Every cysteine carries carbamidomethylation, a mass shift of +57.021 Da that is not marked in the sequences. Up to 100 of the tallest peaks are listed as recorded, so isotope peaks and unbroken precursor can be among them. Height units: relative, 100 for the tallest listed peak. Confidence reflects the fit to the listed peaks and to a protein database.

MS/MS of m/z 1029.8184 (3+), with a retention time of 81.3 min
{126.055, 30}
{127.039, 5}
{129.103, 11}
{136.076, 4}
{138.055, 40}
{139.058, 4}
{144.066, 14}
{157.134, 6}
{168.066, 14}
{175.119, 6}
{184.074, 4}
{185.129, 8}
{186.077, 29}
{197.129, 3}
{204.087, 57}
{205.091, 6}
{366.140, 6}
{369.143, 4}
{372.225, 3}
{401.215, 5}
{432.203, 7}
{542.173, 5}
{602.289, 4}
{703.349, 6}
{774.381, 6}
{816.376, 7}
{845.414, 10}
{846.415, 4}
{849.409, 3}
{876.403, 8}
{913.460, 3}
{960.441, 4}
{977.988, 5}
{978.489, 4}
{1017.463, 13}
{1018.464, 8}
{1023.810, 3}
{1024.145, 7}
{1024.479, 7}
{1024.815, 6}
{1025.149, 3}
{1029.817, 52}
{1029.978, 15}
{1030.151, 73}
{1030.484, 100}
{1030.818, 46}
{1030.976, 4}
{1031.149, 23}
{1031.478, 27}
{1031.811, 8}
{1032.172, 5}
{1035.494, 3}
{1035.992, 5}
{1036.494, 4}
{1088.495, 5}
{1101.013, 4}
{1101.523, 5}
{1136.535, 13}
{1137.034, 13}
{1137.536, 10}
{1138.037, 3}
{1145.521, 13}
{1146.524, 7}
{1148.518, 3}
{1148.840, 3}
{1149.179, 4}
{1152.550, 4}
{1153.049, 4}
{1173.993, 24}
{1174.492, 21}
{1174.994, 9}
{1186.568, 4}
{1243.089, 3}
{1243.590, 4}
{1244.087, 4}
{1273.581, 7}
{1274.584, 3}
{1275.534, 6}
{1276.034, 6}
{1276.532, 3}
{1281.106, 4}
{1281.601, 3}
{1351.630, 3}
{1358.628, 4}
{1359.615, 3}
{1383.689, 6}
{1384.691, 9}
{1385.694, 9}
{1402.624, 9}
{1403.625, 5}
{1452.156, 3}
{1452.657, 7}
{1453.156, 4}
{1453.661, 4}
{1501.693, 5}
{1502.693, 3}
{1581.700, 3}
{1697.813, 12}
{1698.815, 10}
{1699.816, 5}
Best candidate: IASDSENVAMDEKPVVEQGAGDAATSNPER, secure
Formula: C125H203N37O52S | Theoretical neutral mass: 3086.4099 Da | Intensity explained: 54% | Bond coverage: 20 of 29 | From protein: Programmed cell death protein 4 (A0A8R2M764) | Location: 6-35 | Protein's organism: Bombyx mori | Stretches of unproven order: I1-A2, S3-E6, N7-V8, P14-V15, A24-T25, S26-N27, P28-E29
Peak labels: 157.13 a2; 175.12 y1; 185.13 b2; 401.22 y3; 602.29 y5; 774.38 y7; 816.38 b8; 845.41 y8; 846.42 y8 isotope; 849.41 y17²⁺; 913.46 y18²⁺; 960.44 y9; 977.99 y19²⁺; 978.49 y19²⁺ isotope; 1017.46 y10; 1018.46 y10 isotope; 1023.81 parent-H2O³⁺; 1024.15 parent-H2O³⁺ isotope; 1024.48 parent-H2O³⁺ 2nd isotope; 1024.82 parent-H2O³⁺ 3rd isotope; 1029.82 parent³⁺; 1030.15 parent³⁺ isotope; 1030.48 parent³⁺ 2nd isotope; 1030.82 parent³⁺ 3rd isotope; 1035.49 y20²⁺; 1035.99 b20²⁺; 1036.49 b20²⁺ isotope; 1088.50 y11; 1101.01 y21²⁺; 1101.52 y21²⁺ isotope; 1136.54 y22²⁺; 1137.03 y22²⁺ isotope; 1137.54 y22²⁺ 2nd isotope; 1138.04 y22²⁺ 3rd isotope; 1145.52 y12; 1146.52 y12 isotope; 1148.52 b23-H2O²⁺; 1243.09 y24²⁺; 1243.59 y24²⁺ isotope; 1244.09 y24²⁺ 2nd isotope; 1273.58 y13; 1274.58 y13 isotope; 1402.62 y14; 1403.63 y14 isotope; 1452.16 y28²⁺; 1452.66 y28²⁺ isotope; 1453.16 y28²⁺ 2nd isotope; 1453.66 y28²⁺ 3rd isotope; 1501.69 y15; 1502.69 y15 isotope; 1697.81 y17; 1698.82 y17 isotope; 1699.82 y17 2nd isotope

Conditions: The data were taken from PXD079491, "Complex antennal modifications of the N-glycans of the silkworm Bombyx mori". Sample: Bombyx mori. Sample details: extract: HILIC glycopeptide enrichment, trypsin in-solution digest. Digestion: trypsin. MS2 spectra: HCD, acquired on Q Exactive HF.